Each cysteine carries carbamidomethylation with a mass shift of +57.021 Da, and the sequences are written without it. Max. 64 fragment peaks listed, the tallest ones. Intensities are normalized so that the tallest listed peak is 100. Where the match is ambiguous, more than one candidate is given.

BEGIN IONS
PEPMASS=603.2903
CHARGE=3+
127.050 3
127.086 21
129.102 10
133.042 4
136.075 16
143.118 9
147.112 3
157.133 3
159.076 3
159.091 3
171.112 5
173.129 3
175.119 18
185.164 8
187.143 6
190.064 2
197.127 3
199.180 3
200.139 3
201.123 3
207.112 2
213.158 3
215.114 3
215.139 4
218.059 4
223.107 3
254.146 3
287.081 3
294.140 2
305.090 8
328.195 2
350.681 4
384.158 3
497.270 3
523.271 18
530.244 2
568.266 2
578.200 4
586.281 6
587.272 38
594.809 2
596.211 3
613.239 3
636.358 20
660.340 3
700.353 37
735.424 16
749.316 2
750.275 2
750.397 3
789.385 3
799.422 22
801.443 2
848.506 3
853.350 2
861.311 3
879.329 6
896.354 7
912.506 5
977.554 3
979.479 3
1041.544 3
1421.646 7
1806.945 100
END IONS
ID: CGSYGAK(+43.01)EIVIGM(+15.99)AHR
Conf.: 0.90
Modified residues: carbamylation on K7 and oxidation on M13
Molecular formula: C75H122N24O24S2
Precursor mass error: -0.8 ppm
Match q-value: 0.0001
Order taken from the database: C1-G2, Y4-A6, M13-H15
Ions assigned:
133.042: a1
136.075: Imm-Y
175.119: y1
190.064: a2
218.059: b2
287.081: b3-H2O
294.140: y5++
305.090: b3
350.681: y6++
384.158: b7++
523.271: y5-CH4SO
530.244: y4
578.200: b6-H2O
587.272: y5
596.211: b6
636.358: y6-CH4SO
700.353: y6
735.424: y7-CH4SO
799.422: y7
848.506: y8-CH4SO
879.329: b8-NH3
896.354: b8
912.506: y8
977.554: y9-CH4SO
1041.544: y9

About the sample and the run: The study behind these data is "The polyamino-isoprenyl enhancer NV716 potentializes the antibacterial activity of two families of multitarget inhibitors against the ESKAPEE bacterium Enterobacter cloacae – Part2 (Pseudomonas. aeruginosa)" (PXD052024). The sample analysed here came from Pseudomonas aeruginosa BWHPSA046. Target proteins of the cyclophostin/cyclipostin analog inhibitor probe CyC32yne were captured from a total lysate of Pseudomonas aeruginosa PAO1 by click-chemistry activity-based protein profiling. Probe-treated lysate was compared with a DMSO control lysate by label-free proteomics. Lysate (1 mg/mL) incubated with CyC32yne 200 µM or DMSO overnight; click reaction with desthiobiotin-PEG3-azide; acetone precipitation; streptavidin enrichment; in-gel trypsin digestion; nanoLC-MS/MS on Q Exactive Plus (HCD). Experimental condition: strain: PAO1; material: total cell lysate; extract: streptavidin enrichment of desthiobiotin-clicked proteins. Digestion was done with trypsin. The instrument in this experiment was Q Exactive Plus. Where isotope peaks gave a fragment's charge, it was converted to its singly charged m/z.